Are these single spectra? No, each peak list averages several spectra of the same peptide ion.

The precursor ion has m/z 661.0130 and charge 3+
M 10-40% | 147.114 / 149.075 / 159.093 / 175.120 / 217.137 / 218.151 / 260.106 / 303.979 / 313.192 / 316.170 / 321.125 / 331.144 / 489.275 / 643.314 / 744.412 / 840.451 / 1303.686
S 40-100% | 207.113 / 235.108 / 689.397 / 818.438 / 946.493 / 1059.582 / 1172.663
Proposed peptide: AYMQALMLLQESIGKER
Estimated confidence: confident, 99%
Monoisotopic mass: 1980.0173 Da
Backbone bonds with an ion: 10 of 16
Protein match: NADH-quinone oxidoreductase subunit B (nuoB, P0AFC7)
Stretches of unproven order: A1-Y2, M3-Q4, A5-L6, S12-I13, G14-E16
Annotation: y1 175.120; a2 207.113; b2 235.108; int. MQ 260.106; int. QAL 313.192; int. ALM 316.170; int. MQA 331.144; y4 489.275; y6 689.397; y13(2+) 744.412; y7 818.438; y8 946.493; y9 1059.582; y10 1172.663; y11 1303.686

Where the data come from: Sample source (organism): Escherichia coli. Frag. method: HCD.